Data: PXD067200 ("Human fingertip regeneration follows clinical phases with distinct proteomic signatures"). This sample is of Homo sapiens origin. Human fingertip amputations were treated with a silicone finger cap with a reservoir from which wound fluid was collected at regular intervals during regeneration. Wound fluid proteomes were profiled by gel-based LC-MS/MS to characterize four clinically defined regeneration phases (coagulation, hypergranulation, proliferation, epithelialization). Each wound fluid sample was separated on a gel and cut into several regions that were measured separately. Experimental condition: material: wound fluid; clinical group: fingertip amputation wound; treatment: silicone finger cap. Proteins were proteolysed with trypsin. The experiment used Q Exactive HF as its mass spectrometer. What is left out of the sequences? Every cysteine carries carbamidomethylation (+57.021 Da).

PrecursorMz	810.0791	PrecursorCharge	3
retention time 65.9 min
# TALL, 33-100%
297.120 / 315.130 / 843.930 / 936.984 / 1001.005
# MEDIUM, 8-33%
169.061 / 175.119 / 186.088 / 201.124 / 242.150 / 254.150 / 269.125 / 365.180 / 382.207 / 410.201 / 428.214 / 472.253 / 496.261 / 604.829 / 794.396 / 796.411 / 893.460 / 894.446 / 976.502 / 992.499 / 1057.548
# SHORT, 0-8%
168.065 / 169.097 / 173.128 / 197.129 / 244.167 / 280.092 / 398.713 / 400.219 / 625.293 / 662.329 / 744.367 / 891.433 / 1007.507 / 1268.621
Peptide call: EGQIQSVVTYDLALDSGRPHSR
Reliability: 99%
Competing matches: n/a
Modified residues: none; Elemental formula: C103H166N32O36; Mass error: +0.5 ppm; Share of listed intensity explained: 81%; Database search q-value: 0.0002; Protein: Integrin alpha-M (ITGAM, P11215); Organism: Homo sapiens; Order not shown by the fragments: E1-Q3, T9-Y10, L12-D15, S16-R18, P19-S21
Identified fragments: 169.06 (b2-H2O+) | 173.13 (internal VT-CO) | 175.12 (y1+) | 186.09 (internal GQ) | 201.12 (internal VT) | 242.15 (internal QI) | 297.12 (b3-H2O+) | 315.13 (b3+) | 398.71 (y7++) | 400.22 (a4+) | 410.20 (b4-H2O+) | 428.21 (b4+) | 496.26 (y4+) | 604.83 (y11++) | 625.29 (b6-H2O+) | 662.33 (y12++) | 794.40 (y14++) | 796.41 (y7+) | 843.93 (y15++) | 893.46 (y16++) | 936.98 (y17++) | 992.50 (y18-NH3++) | 1001.01 (y18++) | 1007.51 (y9-NH3+) | 1057.55 (y19++)